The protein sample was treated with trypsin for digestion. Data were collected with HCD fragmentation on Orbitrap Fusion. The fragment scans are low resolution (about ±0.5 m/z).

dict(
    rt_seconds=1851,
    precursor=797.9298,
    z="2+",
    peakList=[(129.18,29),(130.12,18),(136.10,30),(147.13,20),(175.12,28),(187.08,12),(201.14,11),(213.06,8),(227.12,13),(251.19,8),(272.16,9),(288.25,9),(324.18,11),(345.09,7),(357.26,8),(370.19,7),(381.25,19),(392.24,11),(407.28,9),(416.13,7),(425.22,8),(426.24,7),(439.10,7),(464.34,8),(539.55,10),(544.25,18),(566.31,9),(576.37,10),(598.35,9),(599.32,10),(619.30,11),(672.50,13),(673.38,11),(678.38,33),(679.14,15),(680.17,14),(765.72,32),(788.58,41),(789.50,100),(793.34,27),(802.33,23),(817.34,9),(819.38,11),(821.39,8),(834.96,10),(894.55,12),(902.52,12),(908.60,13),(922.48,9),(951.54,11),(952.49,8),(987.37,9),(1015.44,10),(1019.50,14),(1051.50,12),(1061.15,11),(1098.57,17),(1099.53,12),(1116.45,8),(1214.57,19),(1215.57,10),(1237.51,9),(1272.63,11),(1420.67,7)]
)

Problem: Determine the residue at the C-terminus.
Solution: R, arginine.

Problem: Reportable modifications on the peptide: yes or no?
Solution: Yes, report cyclisation to pyroglutamate on the N-terminus.

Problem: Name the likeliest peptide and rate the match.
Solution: [Gln->pyro-Glu]-QIRPLSDEEKAGLR
Match confidence: 0.99

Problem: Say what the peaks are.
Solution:
| m/z | ion |
|---|---|
| 175.12 | y1+ |
| 288.25 | y2+ |
| 345.09 | y3+ |
| 416.13 | y4+ |
| 544.25 | y5+ |
| 673.38 | y6+ |
| 802.33 | y7+ |
| 1214.57 | y11+ |
| 381.25 | b3+ |
| 678.38 | b6+ |
| 793.34 | b7+ |
| 922.48 | b8+ |
| 1051.50 | b9+ |
| 1420.67 | b13+ |
| 788.58 | precursor-H2O++ |
| 1215.57 | y11+ 13C |

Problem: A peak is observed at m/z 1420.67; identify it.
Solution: m/z 1420.67 represents b13+, namely the first 13 residues (QIRPLSDEEKAGL), charge 1+.

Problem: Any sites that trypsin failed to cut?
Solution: The missed-cleavage count is 1, with no cut after K10.